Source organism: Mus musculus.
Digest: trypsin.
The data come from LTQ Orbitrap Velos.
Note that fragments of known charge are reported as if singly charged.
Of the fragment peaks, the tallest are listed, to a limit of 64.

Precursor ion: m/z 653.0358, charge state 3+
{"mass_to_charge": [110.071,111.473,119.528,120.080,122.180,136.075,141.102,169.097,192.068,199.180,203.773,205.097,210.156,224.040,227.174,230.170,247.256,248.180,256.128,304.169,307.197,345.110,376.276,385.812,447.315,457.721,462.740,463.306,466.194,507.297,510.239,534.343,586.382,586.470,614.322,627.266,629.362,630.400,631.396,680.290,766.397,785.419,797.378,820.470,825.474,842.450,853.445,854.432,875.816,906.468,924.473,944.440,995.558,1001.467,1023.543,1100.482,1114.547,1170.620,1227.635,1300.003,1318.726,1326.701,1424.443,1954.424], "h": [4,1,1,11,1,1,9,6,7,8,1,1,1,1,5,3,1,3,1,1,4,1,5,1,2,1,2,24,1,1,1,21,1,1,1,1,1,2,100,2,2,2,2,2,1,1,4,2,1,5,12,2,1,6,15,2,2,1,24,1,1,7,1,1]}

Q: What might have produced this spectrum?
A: ILSDVTHSAVFGVPASK[TMT6plex] 99%

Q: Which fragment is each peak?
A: y4+ (631.40); b12+ (1227.64); y2+ (463.31); y3+ (534.34); b10+ (1023.54); b9+ (924.47); immonium F (120.08); internal PA-CO (141.10); a2+ (199.18); b13+ (1326.70); internal PA (169.10); y1+ (376.28); b2+ (227.17); b9-H2O+ (906.47); y4-H2O++ (307.20); immonium H (110.07); b8+ (853.45); cleaved tag (230.17); b9++ (462.74); b7+ (766.40); b12++ (614.32); b11+ (1170.62); internal PAS (256.13); internal FG (205.10)

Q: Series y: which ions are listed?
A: y1, y2, y3 and y4.

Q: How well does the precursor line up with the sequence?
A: Compared with the calculated m/z (653.0367), the error amounts to -1.4 ppm.

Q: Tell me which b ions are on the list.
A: b2, b7, b8, b9, b10, b11, b12 and b13.